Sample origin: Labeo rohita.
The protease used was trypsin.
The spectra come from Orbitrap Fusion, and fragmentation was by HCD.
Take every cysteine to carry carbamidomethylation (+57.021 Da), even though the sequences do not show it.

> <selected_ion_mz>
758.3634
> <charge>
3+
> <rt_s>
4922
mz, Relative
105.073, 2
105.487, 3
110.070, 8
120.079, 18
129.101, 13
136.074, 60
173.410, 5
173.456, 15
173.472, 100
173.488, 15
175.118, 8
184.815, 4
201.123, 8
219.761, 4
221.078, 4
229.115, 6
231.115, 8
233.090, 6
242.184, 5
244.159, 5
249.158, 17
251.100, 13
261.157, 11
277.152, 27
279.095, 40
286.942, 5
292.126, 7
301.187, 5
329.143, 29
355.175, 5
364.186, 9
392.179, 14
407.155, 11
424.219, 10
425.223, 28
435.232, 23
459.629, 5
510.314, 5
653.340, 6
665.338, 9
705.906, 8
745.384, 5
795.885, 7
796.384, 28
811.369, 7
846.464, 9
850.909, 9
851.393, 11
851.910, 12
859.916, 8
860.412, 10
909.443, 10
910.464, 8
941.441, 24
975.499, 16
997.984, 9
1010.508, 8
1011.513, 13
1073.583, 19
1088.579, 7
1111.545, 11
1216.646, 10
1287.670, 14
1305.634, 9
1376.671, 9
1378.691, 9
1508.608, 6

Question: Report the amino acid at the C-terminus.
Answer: Arginine, R.

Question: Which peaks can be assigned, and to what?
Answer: 175.118 -> y1+, 435.232 -> y3+, 665.338 -> y5+, 796.384 -> y6+, 1010.508 -> y8+, 1111.545 -> y9+, 1305.634 -> y11+, 1376.671 -> y12+, 795.885 -> y14++, 859.916 -> y15++, 941.441 -> y16++, 997.984 -> y17++, 279.095 -> b2+, 392.179 -> b3+, 850.909 -> y15-H2O++, 851.393 -> y15-NH3++, 251.100 -> a2+, 364.186 -> a3+, 407.155 -> int YQD, 110.070 -> H immonium, 136.074 -> Y immonium, 860.412 -> y15++ 13C

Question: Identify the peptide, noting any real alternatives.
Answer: YDIYQDVAGHTTIMMVPYR, 0.99